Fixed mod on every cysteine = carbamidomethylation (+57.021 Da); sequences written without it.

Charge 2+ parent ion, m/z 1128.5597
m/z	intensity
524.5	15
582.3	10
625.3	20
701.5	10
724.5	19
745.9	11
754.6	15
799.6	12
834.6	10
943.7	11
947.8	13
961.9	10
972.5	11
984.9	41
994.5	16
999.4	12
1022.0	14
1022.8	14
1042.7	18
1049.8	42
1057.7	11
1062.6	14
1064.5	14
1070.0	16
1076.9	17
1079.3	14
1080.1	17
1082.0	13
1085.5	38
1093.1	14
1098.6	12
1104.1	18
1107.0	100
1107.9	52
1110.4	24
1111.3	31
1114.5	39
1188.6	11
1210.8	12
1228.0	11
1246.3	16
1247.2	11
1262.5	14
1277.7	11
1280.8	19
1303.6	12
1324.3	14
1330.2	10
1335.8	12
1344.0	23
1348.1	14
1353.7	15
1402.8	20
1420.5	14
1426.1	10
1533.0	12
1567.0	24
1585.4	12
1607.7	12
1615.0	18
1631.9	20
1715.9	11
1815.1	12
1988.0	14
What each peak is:
524.5  y4+
625.3  y5+
724.5  y6+
754.6  b6-NH3+
984.9  y17++
1049.8  y18++
1062.6  b8+
1402.8  b12-NH3+
1533.0  b13+
1631.9  b14+
1715.9  b15-NH3+
1815.1  b16-NH3+
Match: [Carbamyl]-DELRDVYQTAGQLVTVYDK 0.35

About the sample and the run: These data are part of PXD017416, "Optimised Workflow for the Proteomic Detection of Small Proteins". The sample analysed here came from Bacillus subtilis subsp. subtilis str. 168. Recorded for this sample: strain: 168 trp+; material: cells; extract: Lys-C digest; method: LTQ Orbitrap Elite, CID. Precursors were fragmented using CID. The fragment scans are low resolution (about ±0.5 m/z).